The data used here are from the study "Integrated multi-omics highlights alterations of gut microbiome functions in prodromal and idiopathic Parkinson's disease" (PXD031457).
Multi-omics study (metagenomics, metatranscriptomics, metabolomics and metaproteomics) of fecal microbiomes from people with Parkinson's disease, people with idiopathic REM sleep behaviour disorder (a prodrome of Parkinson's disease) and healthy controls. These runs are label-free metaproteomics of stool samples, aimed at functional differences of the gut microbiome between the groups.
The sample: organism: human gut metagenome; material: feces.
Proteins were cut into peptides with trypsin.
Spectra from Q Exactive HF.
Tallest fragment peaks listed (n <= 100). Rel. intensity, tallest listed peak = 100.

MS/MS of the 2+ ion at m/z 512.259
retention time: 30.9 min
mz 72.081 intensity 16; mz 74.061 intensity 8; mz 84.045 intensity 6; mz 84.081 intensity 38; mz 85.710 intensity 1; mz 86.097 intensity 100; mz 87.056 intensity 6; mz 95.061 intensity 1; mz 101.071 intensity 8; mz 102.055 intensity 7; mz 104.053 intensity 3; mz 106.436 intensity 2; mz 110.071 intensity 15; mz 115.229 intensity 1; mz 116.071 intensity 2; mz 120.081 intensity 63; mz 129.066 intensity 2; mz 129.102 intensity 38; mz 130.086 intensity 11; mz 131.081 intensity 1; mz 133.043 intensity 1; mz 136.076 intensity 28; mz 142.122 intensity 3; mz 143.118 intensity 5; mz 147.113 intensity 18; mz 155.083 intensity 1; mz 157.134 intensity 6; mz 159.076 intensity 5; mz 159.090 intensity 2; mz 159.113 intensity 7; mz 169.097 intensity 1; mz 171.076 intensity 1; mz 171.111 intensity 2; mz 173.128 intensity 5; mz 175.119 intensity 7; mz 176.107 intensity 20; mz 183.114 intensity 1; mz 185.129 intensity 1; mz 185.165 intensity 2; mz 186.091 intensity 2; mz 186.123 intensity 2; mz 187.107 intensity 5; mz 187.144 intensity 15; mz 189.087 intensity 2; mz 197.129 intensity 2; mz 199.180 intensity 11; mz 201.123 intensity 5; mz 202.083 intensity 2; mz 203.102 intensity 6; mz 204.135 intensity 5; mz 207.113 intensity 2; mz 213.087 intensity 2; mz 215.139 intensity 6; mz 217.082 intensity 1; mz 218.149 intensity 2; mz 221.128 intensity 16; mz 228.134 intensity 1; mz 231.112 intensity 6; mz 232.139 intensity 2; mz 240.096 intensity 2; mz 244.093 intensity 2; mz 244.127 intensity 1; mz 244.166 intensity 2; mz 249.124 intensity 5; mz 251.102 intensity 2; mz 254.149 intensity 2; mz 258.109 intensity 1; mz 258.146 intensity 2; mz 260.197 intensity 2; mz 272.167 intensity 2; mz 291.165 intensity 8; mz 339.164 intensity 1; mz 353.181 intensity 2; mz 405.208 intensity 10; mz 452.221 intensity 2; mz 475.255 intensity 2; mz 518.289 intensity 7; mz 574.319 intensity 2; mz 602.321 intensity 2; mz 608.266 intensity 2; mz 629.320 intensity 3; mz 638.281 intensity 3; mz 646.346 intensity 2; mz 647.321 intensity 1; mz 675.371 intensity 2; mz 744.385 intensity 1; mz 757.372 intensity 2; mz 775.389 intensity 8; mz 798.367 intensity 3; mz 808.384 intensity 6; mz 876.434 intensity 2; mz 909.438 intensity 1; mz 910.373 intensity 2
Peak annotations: 74.061 [immonium T]; 84.045 [immonium E-H2O]; 84.081 [immonium K-NH3]; 86.097 [immonium L/I]; 87.056 [immonium N]; 101.071 [immonium Q]; 102.055 [immonium E]; 120.081 [immonium F]; 129.102 [y1-H2O]; 130.086 [y1-NH3]; 147.113 [y1]; 186.123 [y2-H2O]; 187.107 [y2-NH3]; 202.083 [int NS]; 204.135 [y2]; 221.128 [a2]; 228.134 [int LN]; 231.112 [b2-H2O]; 240.096 [int EQ-H2O]; 249.124 [b2]; 258.109 [int EQ]; 291.165 [y3]; 405.208 [y4]; 518.289 [y5]; 629.320 [y6-NH3]; 646.346 [y6]; 757.372 [y7-H2O]; 775.389 [y7]; 876.434 [y8]
Interpretation: FTEQLNSGK, probability 0.99
PTMs: none; Calculated mass: 1022.5033 Da; Share of listed intensity explained: 61%; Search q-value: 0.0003